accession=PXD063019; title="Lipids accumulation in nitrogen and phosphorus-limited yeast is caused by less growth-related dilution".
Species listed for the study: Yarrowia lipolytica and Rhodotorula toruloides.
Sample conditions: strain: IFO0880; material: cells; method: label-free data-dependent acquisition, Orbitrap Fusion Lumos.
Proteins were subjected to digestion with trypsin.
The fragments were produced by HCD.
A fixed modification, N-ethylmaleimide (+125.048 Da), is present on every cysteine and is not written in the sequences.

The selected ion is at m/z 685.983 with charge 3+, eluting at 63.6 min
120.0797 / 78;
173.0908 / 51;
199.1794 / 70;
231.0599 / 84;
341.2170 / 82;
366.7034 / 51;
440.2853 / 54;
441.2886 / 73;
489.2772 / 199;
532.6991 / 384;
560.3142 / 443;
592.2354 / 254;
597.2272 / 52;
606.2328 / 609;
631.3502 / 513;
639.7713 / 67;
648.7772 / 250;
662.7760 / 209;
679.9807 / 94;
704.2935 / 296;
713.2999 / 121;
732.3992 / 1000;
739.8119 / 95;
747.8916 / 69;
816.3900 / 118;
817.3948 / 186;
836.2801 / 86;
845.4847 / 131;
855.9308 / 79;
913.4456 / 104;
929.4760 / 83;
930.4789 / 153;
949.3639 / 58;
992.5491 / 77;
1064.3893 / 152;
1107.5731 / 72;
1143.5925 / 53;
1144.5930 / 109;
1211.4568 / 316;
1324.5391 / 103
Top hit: DDDTN(deam)HHIDFITAASNLR (prob. 0.95)
Mods: deamidation on N5
Elemental formula: C86H130N26O33
Monoisotopic mass: 2054.9294 Da
Matched intensity: 78%
Cleavages seen: 11 of 17
Observed mass: 2054.927 Da
Ions assigned: {"immonium F": 120.08, "int(TA)": 173.09, "b2": 231.06, "y7 2+": 366.70, "y4": 489.28, "b9 2+": 532.70, "y5": 560.31, "b10-H2O 2+": 597.23, "b10 2+": 606.23, "y6": 631.35, "b11 2+": 662.78, "precursor-H2O 3+": 679.98, "b12-H2O 2+": 704.29, "b12 2+": 713.30, "y7": 732.40, "b13-H2O 2+": 739.81, "y13 2+": 747.89, "b7": 836.28, "y8": 845.48, "y15 2+": 855.93, "y16 2+": 913.45, "b8": 949.36, "y9": 992.55, "b9": 1064.39, "y10": 1107.57, "b10": 1211.46, "b11": 1324.54}